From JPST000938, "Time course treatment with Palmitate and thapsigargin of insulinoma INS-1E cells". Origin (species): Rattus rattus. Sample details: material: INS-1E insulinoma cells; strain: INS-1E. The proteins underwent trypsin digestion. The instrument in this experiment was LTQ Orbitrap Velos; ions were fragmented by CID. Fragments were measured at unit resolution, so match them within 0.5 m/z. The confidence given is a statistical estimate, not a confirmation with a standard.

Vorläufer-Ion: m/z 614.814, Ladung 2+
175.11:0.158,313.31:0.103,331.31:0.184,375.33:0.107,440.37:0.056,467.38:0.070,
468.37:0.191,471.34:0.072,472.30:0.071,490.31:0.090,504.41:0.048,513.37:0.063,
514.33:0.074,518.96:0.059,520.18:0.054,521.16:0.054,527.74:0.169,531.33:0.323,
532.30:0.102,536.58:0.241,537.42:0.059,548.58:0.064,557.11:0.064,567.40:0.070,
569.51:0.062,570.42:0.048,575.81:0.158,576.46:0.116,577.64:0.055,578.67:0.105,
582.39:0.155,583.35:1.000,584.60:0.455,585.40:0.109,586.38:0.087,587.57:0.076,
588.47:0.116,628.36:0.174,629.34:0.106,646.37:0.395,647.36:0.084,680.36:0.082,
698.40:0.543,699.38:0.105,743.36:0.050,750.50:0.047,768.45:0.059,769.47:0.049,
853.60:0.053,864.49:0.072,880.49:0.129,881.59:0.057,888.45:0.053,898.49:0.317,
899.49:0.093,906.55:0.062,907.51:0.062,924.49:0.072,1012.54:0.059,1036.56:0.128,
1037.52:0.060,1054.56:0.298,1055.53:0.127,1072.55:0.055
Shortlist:
1. [+304.2054]-YDDAERR, probability 0.99
Theoretical neutral mass: 1227.6151 Da; Bonds covered: 6 of 6; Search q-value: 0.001; Precursor neutral mass: 1227.613 Da; Residues whose order the peaks leave open: none
Peak labels:
y1 +R: 175.11
y2 +R: 331.31
y4 +AE: 531.33
y5 +D: 646.37
b1 +[+304.2054]-Y: 468.37
b2 +D: 583.35
b3 +D: 698.40
b4 +A: 769.47
b5 +E: 898.49
b6 +R: 1054.56
y2-H2O: 313.31
y4-H2O: 513.37
y4-NH3: 514.33
y5-H2O: 628.36
y6-H2O: 743.36
b3-H2O: 680.36
b5-H2O: 880.49
b6-H2O: 1036.56
a1: 440.37
y4 isotope: 532.30
y5 isotope: 647.36
b3 isotope: 699.38
b5-H2O isotope: 881.59
b5 isotope: 899.49
b6 isotope: 1055.53